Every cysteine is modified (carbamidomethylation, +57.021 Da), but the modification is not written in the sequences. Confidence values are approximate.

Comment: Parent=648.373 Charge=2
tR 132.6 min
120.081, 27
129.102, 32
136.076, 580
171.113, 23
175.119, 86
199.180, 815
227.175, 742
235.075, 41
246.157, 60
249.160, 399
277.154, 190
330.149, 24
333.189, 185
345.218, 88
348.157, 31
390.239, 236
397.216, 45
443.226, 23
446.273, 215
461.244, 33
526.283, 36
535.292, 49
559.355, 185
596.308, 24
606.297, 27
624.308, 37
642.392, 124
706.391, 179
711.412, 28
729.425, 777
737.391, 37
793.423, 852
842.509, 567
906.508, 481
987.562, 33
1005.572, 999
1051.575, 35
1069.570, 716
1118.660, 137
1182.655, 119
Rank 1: ILYLSM[Oxidation]ILSAR, 99%
Monoisotopic mass: 1294.7319 Da; Matched intensity: 96%; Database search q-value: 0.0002; Protein: Rotenone-insensitive NADH-ubiquinone oxidoreductase, mitochondrial (NDI1, P32340); Neutral mass: 1294.731 Da; Order taken from the database: none
Peaks accounted for:
  136.076 immonium Y
  175.119 y1+
  199.180 a2+
  227.175 b2+
  235.075 internal-SM[Oxidation]
  246.157 y2+
  249.160 internal-LY-CO
  277.154 internal-LY
  330.149 internal-LSM[Oxidation]-H2O
  333.189 y3+
  348.157 internal-LSM[Oxidation]
  390.239 b3+
  397.216 y7++
  446.273 y4+
  461.244 internal-LSM[Oxidation]I
  526.283 y9-H2O++
  535.292 y9++
  559.355 y5+
  642.392 y6-CH4SO+
  706.391 y6+
  729.425 y7-CH4SO+
  737.391 b6+
  793.423 y7+
  842.509 y8-CH4SO+
  906.508 y8+
  1005.572 y9-CH4SO+
  1069.570 y9+
  1118.660 y10-CH4SO+
  1182.655 y10+

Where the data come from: Organism(s): Saccharomyces cerevisiae. Recorded for this sample: material: mitochondria. Proteolytic enzyme: trypsin. Run on Orbitrap Exploris 480.